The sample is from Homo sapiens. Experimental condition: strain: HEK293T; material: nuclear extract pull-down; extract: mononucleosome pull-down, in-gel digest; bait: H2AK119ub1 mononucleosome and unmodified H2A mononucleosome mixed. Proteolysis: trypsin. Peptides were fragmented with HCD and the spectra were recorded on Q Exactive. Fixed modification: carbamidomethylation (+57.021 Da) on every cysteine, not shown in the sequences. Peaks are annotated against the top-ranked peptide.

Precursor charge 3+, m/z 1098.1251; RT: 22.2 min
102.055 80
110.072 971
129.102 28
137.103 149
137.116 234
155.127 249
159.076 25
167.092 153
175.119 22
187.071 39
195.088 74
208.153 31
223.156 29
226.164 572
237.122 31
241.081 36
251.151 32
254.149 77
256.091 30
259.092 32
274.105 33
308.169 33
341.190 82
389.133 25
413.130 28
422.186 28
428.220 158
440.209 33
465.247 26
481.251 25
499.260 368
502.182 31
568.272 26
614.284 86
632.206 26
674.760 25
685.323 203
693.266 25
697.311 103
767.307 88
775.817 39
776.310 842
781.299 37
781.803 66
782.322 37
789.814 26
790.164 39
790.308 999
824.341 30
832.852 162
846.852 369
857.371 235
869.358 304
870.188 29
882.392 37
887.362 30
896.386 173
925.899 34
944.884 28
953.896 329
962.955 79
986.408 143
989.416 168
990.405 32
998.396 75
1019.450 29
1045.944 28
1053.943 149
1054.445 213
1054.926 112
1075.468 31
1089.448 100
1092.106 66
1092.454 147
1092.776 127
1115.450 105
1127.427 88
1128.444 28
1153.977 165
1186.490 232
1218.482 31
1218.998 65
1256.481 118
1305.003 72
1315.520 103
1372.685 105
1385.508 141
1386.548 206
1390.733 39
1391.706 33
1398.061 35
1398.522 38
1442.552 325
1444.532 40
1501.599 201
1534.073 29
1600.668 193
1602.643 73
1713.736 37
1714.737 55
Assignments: b14^2 (790.308); immonium H (110.072); y2 (226.164); b15^2 (846.852); y5 (499.260); b17^2 (953.896); b13 (1442.552); b8 (869.358); y1 (155.127); y9 (857.371); y1-H2O (137.116); y12 (1186.490); b19^2 13C (1054.445); y14 (1386.548); y7 (685.323); y15 (1501.599); y16 (1600.668); b16^2 (896.386); b18^2 (989.416); b21^2 (1153.977); y4 (428.220); GH-CO internal (167.092); b19^2 (1053.943); precursor-NH3^3 (1092.454); y10 (986.408); b12 (1385.508); b11 (1256.481); y11 (1115.450); y13 (1315.520); b6 (697.311); b20^2 (1089.448); b10 (1127.427); y6 (614.284); y3 (341.190); immonium E (102.055); b2 (254.149); b9 (998.396); GH internal (195.088); b14-NH3^2 (781.803); precursor-H2O^3 (1092.106); y17 13C (1714.737); GE internal (187.071); b14-H2O^2 (781.299); y17 (1713.736); EE-H2O internal (241.081); y18^2 (925.899); b4 (440.209); GHI internal (308.169); EE internal (259.092); HI internal (251.151); b22^2 (1218.482); y2-H2O (208.153); b2-NH3 (237.122); HI-CO internal (223.156); b17-H2O^2 (944.884); b5 (568.272); b12^2 (693.266); y5-H2O (481.251); AS internal (159.076)
Top hit: SR[+10.0083]GEQEGDEEEEGHIVDAEAEEGDADASDAK[+8.0142] (very high, 99%)
Mods: a heavy SILAC label on R2 and a heavy SILAC label on K31 | Theoretical neutral mass: 3291.3526 Da | Error: +0.3 ppm | Cleavages seen: 26 of 30 | From protein: DNA-directed RNA polymerase I subunit RPA1 (POLR1A, O95602) | Position in protein: 1386-1416 | Protein's organism: Homo sapiens | Residues the ladder does not order: S1-R2, G3-E4, G7-D8, G23-D24